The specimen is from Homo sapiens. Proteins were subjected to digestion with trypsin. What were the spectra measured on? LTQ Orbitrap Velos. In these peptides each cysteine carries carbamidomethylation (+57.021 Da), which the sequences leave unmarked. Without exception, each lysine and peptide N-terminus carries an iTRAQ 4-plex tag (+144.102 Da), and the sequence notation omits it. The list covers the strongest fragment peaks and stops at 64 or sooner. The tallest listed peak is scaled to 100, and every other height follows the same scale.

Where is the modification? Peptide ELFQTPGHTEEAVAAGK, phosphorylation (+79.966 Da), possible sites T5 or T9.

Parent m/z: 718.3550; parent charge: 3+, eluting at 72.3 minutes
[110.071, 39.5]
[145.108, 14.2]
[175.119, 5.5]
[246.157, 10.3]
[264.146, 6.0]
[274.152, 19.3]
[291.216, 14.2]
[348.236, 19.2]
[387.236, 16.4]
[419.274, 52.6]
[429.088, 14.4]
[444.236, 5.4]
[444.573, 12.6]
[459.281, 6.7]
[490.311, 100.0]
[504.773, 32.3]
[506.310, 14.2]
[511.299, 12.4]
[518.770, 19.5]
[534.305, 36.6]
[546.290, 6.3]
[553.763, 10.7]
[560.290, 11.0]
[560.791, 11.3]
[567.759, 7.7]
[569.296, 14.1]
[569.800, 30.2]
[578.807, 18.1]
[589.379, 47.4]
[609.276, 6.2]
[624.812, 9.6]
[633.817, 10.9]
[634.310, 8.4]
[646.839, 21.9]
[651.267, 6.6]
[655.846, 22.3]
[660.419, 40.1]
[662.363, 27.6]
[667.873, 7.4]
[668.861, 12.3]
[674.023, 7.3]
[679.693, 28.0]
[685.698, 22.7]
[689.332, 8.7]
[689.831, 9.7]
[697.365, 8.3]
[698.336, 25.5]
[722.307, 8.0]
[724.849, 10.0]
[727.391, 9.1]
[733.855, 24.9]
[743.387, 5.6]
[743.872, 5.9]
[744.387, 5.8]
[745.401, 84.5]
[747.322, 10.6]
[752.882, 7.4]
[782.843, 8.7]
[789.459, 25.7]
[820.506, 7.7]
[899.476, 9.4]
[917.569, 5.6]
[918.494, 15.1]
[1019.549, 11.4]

The modification must be on T5, not on T9, to fit y10++ at 578.807, y12++ at 655.846 and y9+ at 1019.549. The answer is T5, corresponding to ELFQT[+79.9663]PGHTEEAVAAGK.

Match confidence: 0.99
Explained peaks: y1+ (291.216), y2+ (348.236), y3+ (419.274), y4+ (490.311), y5+ (589.379), y6+ (660.419), y7+ (789.459), y8+ (918.494), y9+ (1019.549), y10++ (578.807), y12++ (655.846), b1+ (274.152), b2+ (387.236), b3+ (534.305), b4+ (662.363), b8++ (567.759), b11++ (747.322), b12++ (782.843), y10-H2O++ (569.800), y12-H2O++ (646.839), y13-H3PO4++ (697.365), b5-H3PO4+ (745.401), b7-H3PO4+ (899.476), b8-H3PO4++ (518.770), b9-H3PO4++ (569.296), b9-H2O++ (609.276), b10-H3PO4++ (633.817), b11-H3PO4++ (698.336), b12-H3PO4++ (733.855), a1+ (246.157), a3+ (506.310), precursor-H3PO4+++ (685.698), int PGHTEE (651.267), imm. H (110.071), tag ion (145.108), b10-H3PO4++ iso1 (634.310)